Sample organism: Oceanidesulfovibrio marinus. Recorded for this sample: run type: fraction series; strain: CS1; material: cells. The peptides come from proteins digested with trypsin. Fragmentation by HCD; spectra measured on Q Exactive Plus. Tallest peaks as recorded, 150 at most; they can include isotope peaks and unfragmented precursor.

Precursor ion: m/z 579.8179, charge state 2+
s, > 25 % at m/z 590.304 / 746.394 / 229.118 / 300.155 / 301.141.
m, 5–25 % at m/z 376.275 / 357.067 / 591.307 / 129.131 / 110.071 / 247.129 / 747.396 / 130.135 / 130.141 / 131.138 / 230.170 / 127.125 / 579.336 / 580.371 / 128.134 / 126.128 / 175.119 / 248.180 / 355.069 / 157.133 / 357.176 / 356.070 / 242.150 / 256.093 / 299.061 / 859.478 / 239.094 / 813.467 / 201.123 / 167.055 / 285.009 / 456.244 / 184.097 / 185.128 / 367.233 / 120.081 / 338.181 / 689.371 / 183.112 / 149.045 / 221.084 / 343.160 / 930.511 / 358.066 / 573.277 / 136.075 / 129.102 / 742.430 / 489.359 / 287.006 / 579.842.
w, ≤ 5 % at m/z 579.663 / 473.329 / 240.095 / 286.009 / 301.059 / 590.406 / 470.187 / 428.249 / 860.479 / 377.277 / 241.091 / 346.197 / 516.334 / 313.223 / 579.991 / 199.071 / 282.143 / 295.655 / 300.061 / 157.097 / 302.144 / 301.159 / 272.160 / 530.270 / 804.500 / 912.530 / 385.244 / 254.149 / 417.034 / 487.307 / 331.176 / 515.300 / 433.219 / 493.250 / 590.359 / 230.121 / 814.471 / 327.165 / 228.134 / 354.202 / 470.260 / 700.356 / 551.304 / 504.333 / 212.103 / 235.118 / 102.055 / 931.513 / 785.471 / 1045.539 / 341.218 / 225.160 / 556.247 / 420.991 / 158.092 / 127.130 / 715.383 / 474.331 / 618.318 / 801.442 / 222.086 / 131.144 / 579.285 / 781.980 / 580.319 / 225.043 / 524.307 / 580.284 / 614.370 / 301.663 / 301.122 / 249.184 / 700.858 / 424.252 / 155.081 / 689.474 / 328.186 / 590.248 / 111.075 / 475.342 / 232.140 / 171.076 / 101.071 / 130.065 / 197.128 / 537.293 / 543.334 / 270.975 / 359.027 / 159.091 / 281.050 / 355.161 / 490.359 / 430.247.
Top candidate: LDAIGVPGGFGR
P(correct): 99%
Mods: none
Elemental formula: C52H83N15O15
Precursor error: +1.7 ppm
Share of listed intensity explained: 52%
Cleavages seen: 9 of 11
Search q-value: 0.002
Observed mass: 1157.621 Da
Residues whose order the peaks leave open: G8-F10
Fragment assignments:
120.081 → Imm-F
126.128 → tag reporter
127.125 → tag reporter
127.130 → tag reporter
128.134 → tag reporter
129.102 → internal GV-CO
129.131 → tag reporter
130.135 → tag reporter
130.141 → tag reporter
131.138 → tag reporter
131.144 → tag reporter
155.081 → internal PG
157.097 → internal GV
157.133 → internal AI-CO
158.092 → y1-NH3+
175.119 → y1+
185.128 → internal AI
197.128 → internal VP
201.123 → a2+
212.103 → internal PGG
229.118 → b2+
230.121 → b2+ 13C
232.140 → y2+
242.150 → internal AIG
254.149 → internal GVP
272.160 → a3+
282.143 → b3-H2O+
295.655 → y6++
300.155 → b3+
341.218 → internal AIGV
357.176 → internal DAIG
367.233 → internal IGVP
470.260 → b5+
493.250 → y5+
573.277 → y6-NH3+
590.304 → y6+
591.307 → y6+ 13C
689.371 → y7+
746.394 → y8+
747.396 → y8+ 13C
859.478 → y9+
860.479 → y9+ 13C
930.511 → y10+
931.513 → y10+ 13C
1045.539 → y11+